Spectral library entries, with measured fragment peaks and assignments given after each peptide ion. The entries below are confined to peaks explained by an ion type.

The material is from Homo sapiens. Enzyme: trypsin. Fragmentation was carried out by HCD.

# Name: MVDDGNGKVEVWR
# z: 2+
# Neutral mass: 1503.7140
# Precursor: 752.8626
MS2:
175.119 | 26 y1+;
203.121 | 56 a2+;
231.116 | 30 b2+;
346.142 | 13 b3+;
361.198 | 30 y2+;
460.266 | 31 y3+;
461.171 | 25 b4+;
522.782 | 66 y9++;
580.296 | 63 y10++;
589.308 | 37 y4+;
615.209 | 3 b6-NH3+;
629.301 | 10 y11-NH3++;
632.233 | 8 b6+;
637.809 | 100 y11++;
687.343 | 25 y12++;
688.377 | 39 y5+;
743.858 | 53 precursor-H2O++;
744.354 | 70 precursor-NH3++;
800.326 | 3 b8-NH3+;
816.470 | 6 y6+;
817.345 | 6 b8+;
873.493 | 39 y7+;
916.418 | 10 b9+;
987.538 | 9 y8+;
1027.526 | 3 y9-NH3+;
1044.558 | 37 y9+;
1142.559 | 7 y10-NH3+;
1144.523 | 16 b11+;
1257.588 | 15 y11-NH3+;
1274.610 | 44 y11+;
1330.615 | 7 b12+
$$$$
Confidence in the match: 99%

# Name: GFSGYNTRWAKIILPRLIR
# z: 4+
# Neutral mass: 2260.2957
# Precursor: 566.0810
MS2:
120.081 | 27 Imm-F;
136.075 | 3 Imm-Y;
175.118 | 5 y1+;
177.102 | 40 a2+;
205.096 | 9 b2+;
292.127 | 1 b3+;
497.348 | 2 y8++;
515.053 | 2 y17++++;
546.020 | 2 y13+++;
561.394 | 2 y9++;
561.578 | 4 precursor-H2O++++;
561.826 | 6 precursor-NH3++++;
584.034 | 6 y14+++;
596.914 | 1 y10++;
637.416 | 3 y5-NH3+;
638.391 | 7 y15+++;
657.396 | 24 y16+++;
686.406 | 100 y17+++;
689.951 | 2 y11++;
863.581 | 1 y7-NH3+
$$$$
Confidence in the match: 99%